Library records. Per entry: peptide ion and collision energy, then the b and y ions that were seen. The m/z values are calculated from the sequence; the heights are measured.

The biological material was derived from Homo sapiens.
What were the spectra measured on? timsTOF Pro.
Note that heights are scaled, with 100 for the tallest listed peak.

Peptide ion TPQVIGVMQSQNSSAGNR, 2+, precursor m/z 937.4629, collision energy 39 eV
954.508[100] [b9]
426.235[97] [b4]
1335.607[84] [y13]
695.409[71] [b7]
826.449[60] [b8]
833.386[55] [y8]
591.284[49] [y6]
417.220[48] [y4]
327.166[46] [b3]
596.340[46] [b6]
1278.586[39] [y12]
705.327[38] [y7]
539.319[37] [b5]
1179.517[33] [y11]
1283.641[28] [b12]
1048.477[7] [y10]

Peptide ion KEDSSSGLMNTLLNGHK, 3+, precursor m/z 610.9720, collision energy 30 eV
568.320[100] [y5]
373.172[63] [b3]
787.386[54] [y15++]
804.373[53] [b8]
514.271[42] [y9++]
1027.535[41] [y9]
575.756[39] [b11++]
691.289[34] [b7]
935.414[33] [b9]
284.172[28] [y2]
341.193[27] [y3]
634.268[24] [b6]
455.236[21] [y4]
782.452[19] [y7]
681.404[13] [y6]
896.495[10] [y8]

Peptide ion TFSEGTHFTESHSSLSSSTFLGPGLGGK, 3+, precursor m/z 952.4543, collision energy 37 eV
868.382[100] [b16++]
1079.472[90] [b20++]
585.336[88] [y7]
1136.014[82] [b21++]
1207.632[81] [y13]
974.984[78] [y20++]
1008.442[76] [b9]
1117.048[76] [y22++]
946.536[67] [y10]
528.314[58] [y6]
465.198[57] [b4]

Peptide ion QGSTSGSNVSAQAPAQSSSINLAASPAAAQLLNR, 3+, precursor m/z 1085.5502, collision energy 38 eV
953.553[100] [y9]
273.119[68] [b3]
515.330[66] [y4]
719.295[64] [b8]
976.433[63] [b11]
856.500[62] [y8]
705.397[61] [y14++]
477.280[59] [y9++]
785.463[55] [y7]
591.833[50] [y12++]
1397.726[46] [y29++]
1182.659[45] [y12]
818.364[43] [b9]
1040.561[43] [y21++]
1104.492[41] [b12]
905.396[37] [b10]
714.426[37] [y6]
1175.529[35] [b13]
461.199[35] [b5]
605.253[35] [b7]
1040.585[35] [y10]
1076.079[35] [y22++]
518.221[34] [b6]
761.939[34] [y15++]
1409.786[32] [y14]
648.375[28] [y13++]
1111.622[26] [y11]
402.246[19] [y3]

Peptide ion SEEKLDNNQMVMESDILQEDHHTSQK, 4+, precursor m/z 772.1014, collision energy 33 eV
948.941[100] [y16++]
529.741[75] [b9++]
595.261[67] [b10++]
899.407[63] [y15++]
555.252[59] [y9++]
668.336[58] [y11++]
465.712[56] [b8++]
725.850[53] [y12++]
463.251[49] [y4]
769.366[47] [y13++]
474.219[42] [b4]
981.438[41] [y8]
1058.475[40] [b9]
833.887[37] [y14++]
611.794[35] [y10++]
930.416[35] [b8]
1288.584[30] [b11]
644.796[29] [b11++]
1189.515[29] [b10]
1222.581[28] [y10]
346.124[26] [b3]
816.373[22] [b7]
852.396[19] [y7]
737.369[14] [y6]

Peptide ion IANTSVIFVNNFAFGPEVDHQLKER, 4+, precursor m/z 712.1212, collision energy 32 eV
763.392[100] [y13++]
950.969[76] [y16++]
654.339[65] [y11++]
512.780[55] [y8++]
699.404[55] [b7]
810.458[50] [y6]
727.873[41] [y12++]
1307.670[39] [y11]
586.320[38] [b6]
836.926[8] [y14++]

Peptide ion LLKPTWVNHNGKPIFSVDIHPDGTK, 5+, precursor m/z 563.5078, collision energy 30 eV
517.262[100] [y5]
491.254[85] [y9++]
370.229[70] [b6++]
327.664[65] [y6++]
654.321[65] [y6]
694.893[60] [b12++]
384.206[59] [y7++]
713.372[59] [y13++]
608.304[51] [y11++]
355.270[45] [b3]
420.209[43] [y4]
305.182[39] [y3]
882.432[38] [y8]
534.770[35] [y10++]
1068.532[35] [y10]
873.496[34] [b15++]
981.500[27] [y9]
767.405[26] [y7]
952.561[11] [b8]

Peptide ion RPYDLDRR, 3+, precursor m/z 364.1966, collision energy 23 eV
532.251[100] [b4]
467.741[94] [y7++]
331.220[72] [y2]
280.169[67] [y4++]
458.735[59] [b7++]
417.224[40] [b3]
760.362[38] [b6]
674.358[32] [y5]

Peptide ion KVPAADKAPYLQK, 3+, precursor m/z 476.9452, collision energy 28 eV
648.372[100] [y5]
439.758[77] [b9++]
650.867[68] [y12++]
552.806[63] [y10++]
324.689[62] [y5++]
517.287[62] [y9++]
388.255[54] [y3]
719.409[52] [y6]
424.255[48] [y7++]
551.319[43] [y4]
847.504[42] [y7]
391.232[36] [b8++]
1033.568[32] [y9]
1104.605[29] [y10]
710.420[27] [b7]
962.531[26] [y8]
521.290[16] [b10++]
582.325[15] [b6]
601.332[13] [y11++]

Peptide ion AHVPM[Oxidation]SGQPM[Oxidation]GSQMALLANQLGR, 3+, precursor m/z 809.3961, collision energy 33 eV
824.372[100] [b8]
771.829[99] [b15++]
955.568[97] [y9]
736.310[74] [b14++]
801.908[67] [y15++]
658.363[65] [y6]
478.288[63] [y9++]
587.326[60] [y5]
921.425[60] [b9]
828.371[54] [b16++]
345.224[52] [y3]
670.790[52] [b13++]
884.913[50] [b17++]
442.769[49] [y8++]
696.313[45] [b7]
1060.008[40] [y20++]
308.172[39] [b3]
1086.609[39] [y10]
771.447[38] [y7]
1041.482[35] [b20++]
1068.460[34] [b10]
920.431[30] [b18++]
884.531[28] [y8]
461.216[25] [b9++]
473.283[24] [y4]
552.260[19] [b5]

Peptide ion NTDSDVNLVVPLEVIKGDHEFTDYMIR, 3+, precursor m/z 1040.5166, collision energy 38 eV
1269.622[100] [b23++]
1131.085[97] [y19++]
533.184[77] [b5]
1244.649[72] [y21++]
897.486[69] [b17++]
1081.551[63] [y18++]
1032.017[58] [y17++]
419.243[55] [y3]
812.893[52] [y13++]
1383.600[47] [y11]
632.252[45] [b6]
1211.551[44] [y9]
418.157[40] [b4]
958.448[37] [b9]
798.381[35] [y6]
859.379[31] [b8]
926.949[21] [y15++]
746.295[20] [b7]
1023.529[8] [b19++]
1057.516[8] [b10]

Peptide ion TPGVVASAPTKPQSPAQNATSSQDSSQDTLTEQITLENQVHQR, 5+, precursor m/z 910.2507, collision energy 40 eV
683.372[100] [b8]
1070.535[92] [y18++]
303.178[91] [y2]
1114.051[85] [y19++]
512.270[76] [y8++]
256.129[68] [b3]
745.404[65] [b16++]
667.363[55] [y5]
1023.533[48] [y8]
747.887[45] [y12++]
1171.565[45] [y20++]
910.449[44] [y7]
798.410[41] [y13++]
355.198[41] [b4]
525.303[41] [b6]
612.335[41] [b7]
1124.581[40] [y9]
905.476[38] [y15++]
683.365[38] [y11++]
440.236[22] [y3]
1321.711[22] [b14]
454.266[18] [b5]
962.990[16] [y16++]

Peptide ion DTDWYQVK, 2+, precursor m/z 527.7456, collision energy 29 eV
838.409[100] [y6]
537.303[77] [y4]
723.382[71] [y5]
374.240[68] [y3]
332.109[55] [b3]
518.188[45] [b4]
908.378[40] [b7]
939.457[27] [y7]
246.181[24] [y2]
681.251[10] [b5]

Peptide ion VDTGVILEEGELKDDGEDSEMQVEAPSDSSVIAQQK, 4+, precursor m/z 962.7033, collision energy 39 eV
580.301[100] [y11++]
587.351[71] [y5]
474.267[69] [y4]
827.451[58] [b8]
472.240[43] [b5]
615.820[43] [y12++]
373.172[40] [b4]
1089.497[39] [y20++]
729.875[38] [y14++]
957.944[38] [b18++]
680.341[35] [y13++]
1159.595[35] [y11]
859.425[35] [y16++]
900.431[35] [b17++]
585.324[28] [b6]
698.408[28] [b7]
1131.502[27] [b21++]
793.905[26] [y15++]
860.484[26] [y8]
975.511[26] [y9]
1245.065[26] [b23++]
686.420[24] [y6]
403.230[23] [y3]
488.259[23] [y9++]
956.494[23] [b9]
1195.531[20] [b22++]
275.171[19] [y2]
1062.543[17] [y10]
1118.008[17] [y21++]
1359.675[17] [y13]
1065.982[17] [b20++]
692.372[16] [b13++]
773.452[16] [y7]
1230.632[14] [y12]
1255.642[10] [b12]